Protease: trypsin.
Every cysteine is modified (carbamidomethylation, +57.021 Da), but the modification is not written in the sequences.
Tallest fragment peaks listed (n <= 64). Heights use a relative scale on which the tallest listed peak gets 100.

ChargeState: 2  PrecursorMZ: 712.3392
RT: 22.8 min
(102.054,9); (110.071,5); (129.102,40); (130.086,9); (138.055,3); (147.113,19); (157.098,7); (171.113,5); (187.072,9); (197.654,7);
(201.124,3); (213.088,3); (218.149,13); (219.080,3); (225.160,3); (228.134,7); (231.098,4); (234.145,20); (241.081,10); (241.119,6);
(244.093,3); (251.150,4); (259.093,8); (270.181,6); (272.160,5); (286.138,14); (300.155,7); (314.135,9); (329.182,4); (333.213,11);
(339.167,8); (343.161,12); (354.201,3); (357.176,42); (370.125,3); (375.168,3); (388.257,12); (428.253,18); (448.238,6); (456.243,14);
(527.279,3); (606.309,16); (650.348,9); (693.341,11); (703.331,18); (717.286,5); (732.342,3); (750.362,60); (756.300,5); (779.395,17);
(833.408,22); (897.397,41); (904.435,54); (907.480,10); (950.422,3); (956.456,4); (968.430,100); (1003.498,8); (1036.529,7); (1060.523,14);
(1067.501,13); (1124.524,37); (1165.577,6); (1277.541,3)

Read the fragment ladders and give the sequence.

Precursor record: m/z 712.3392 | charge 2+ | neutral mass 1422.664 Da.

With water plus a proton (19.018) as the starting point, the y ladder from the C-terminus reads:
y1 147.113: +128.095 = K
y2 234.145: +87.032 = S
y3 333.213: +99.068 = V
y4 448.238: +115.025 = D
y6 606.309: +158.071 = a gap, perhaps A + S, or G + T
y7 693.341: +87.032 = S
y8 750.362: +57.021 = G
y9 897.397: +147.035 = M(+15.99)
y10 968.430: +71.033 = A
y11 1067.501: +99.071 = V
y12 1124.524: +57.023 = G
MH+ minus the last y ion: 299.15 = a gap, perhaps L/I + W

Stepping through the b ions from the N-terminus, beginning from a proton (1.007):
b 187.072: +186.065 = a gap, perhaps W, or A + D, or E + G
b 300.155: +113.083 = L/I
b 357.176: +57.021 = G
b 456.243: +99.067 = V
b 527.279: +71.036 = A

These singly charged ions give only part of the sequence: [gap 186.065]LGVAM(+15.99)GS[gap 158.071]DVSK. Each L may be isoleucine.

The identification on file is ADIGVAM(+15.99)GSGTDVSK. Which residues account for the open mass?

186.065: AD, 186.064 by calculation
158.071: GT, 158.069 by calculation
Calculated mass 1422.666 Da; observed 1422.664 Da.

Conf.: very high
Labelled peaks: 129.102 = y1-H2O+; 130.086 = y1-NH3+; 147.113 = y1+; 157.098 = int. GV; 171.113 = int. IG; 187.072 = b2+; 219.080 = int. AM(+15.99); 228.134 = int. GVA; 234.145 = y2+; 270.181 = int. IGV; 272.160 = a3+; 286.138 = int. DIG; 300.155 = b3+; 329.182 = a4+; 333.213 = y3+; 339.167 = b4-H2O+; 357.176 = b4+; 375.168 = int. GVAM(+15.99); 428.253 = a5+; 448.238 = y4+; 456.243 = b5+; 527.279 = b6+; 606.309 = y6+; 693.341 = y7+; 703.331 = p-H2O++; 750.362 = y8+; 897.397 = y9+; 904.435 = y10-CH4SO+; 950.422 = y10-H2O+; 968.430 = y10+; 1003.498 = y11-CH4SO+; 1060.523 = y12-CH4SO+; 1067.501 = y11+; 1124.524 = y12+
Apparently also in the isolation window: EEEEKEFDGLAK (2+, m/z 712.33): 218.149 = y2+; 259.093 = b2+; 388.257 = y4+; 650.348 = y6+; 779.395 = y7+; 1036.529 = y9+; 1165.577 = y10+